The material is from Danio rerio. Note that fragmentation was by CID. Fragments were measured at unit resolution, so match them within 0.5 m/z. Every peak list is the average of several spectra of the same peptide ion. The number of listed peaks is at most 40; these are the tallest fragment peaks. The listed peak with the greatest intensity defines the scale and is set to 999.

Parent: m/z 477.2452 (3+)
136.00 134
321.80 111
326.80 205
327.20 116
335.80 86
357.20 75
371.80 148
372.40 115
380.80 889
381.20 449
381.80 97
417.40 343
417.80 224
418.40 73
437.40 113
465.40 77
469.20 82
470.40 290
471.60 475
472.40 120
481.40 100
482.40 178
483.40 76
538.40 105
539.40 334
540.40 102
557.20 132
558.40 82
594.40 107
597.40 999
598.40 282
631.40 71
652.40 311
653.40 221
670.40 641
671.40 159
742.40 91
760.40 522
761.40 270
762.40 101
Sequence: DQLISLYDSFTK
Chance of being right: 0.99
Modifications: none
Elemental formula: C65H100N14O22
Cleavages seen: 6 of 11
Peaks accounted for:
597.40,y5
380.80,y6++
670.40,b6
760.40,y6
471.60,p-H2O+++
417.40,b7++
539.40,b5-H2O
470.40,b4
598.40,y5 iso1
761.40,y6 iso1
326.80,b6-H2O++
482.40,y4
671.40,b6 iso1
136.00,immonium Y
557.20,b5
437.40,y7++
540.40,b5-H2O iso1
335.80,b6++
465.40,y4-NH3
483.40,y4 iso1
357.20,b3